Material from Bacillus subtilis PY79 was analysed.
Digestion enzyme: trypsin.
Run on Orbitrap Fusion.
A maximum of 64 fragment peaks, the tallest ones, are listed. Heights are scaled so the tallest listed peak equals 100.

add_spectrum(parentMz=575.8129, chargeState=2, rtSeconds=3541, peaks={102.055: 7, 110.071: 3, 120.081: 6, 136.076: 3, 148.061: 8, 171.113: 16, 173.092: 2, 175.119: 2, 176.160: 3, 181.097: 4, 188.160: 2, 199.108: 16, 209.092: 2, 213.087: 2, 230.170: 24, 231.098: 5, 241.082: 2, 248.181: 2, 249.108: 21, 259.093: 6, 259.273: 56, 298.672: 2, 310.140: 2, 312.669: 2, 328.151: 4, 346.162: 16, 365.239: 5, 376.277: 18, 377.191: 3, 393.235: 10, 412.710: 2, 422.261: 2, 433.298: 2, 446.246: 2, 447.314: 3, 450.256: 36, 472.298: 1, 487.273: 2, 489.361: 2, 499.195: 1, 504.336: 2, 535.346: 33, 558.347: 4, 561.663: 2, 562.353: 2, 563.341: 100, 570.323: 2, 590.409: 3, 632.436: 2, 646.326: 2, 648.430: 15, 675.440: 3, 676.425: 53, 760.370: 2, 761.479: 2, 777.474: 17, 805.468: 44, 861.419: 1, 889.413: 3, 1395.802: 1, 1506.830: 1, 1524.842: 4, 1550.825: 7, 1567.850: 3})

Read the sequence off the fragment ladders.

With m/z 575.8129 and charge 2+, the precursor has a neutral mass of 1149.611 Da.

y ions in order from the C-terminus, measured from water plus a proton (19.018):
y1 148.061: +129.043 = E
y2 249.108: +101.047 = T
y3 346.162: +97.054 = P
Gap between the last y ion and the whole peptide (MH+): 804.46 = unidentified residues

b series, reading in from the N-terminus, initial value a proton (1.007):
b1 393.235: +392.228 = Y with the terminal +229.16
b2 450.256: +57.021 = G
b3 563.341: +113.085 = L/I
b4 676.425: +113.084 = L/I
b5 805.468: +129.043 = E
Delta (MH+ - H2O - last b): 327.14 = unidentified residues

Assigned peptide [TMT6plex]-YGLIEPTE, theoretical mass 1149.612 Da. Note that the steps do not separate L from I.

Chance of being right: 0.99
Assigned peaks: 102.055: E immonium; 136.076: Y immonium; 148.061: y1; 171.113: internal GL; 181.097: internal PT-H2O; 199.108: internal PT; 230.170: whole tag; 231.098: y2-H2O; 249.108: y2; 328.151: y3-H2O; 346.162: y3; 365.239: a1; 393.235: b1; 422.261: a2; 450.256: b2; 535.346: a3; 563.341: b3; 648.430: a4; 676.425: b4; 777.474: a5; 805.468: b5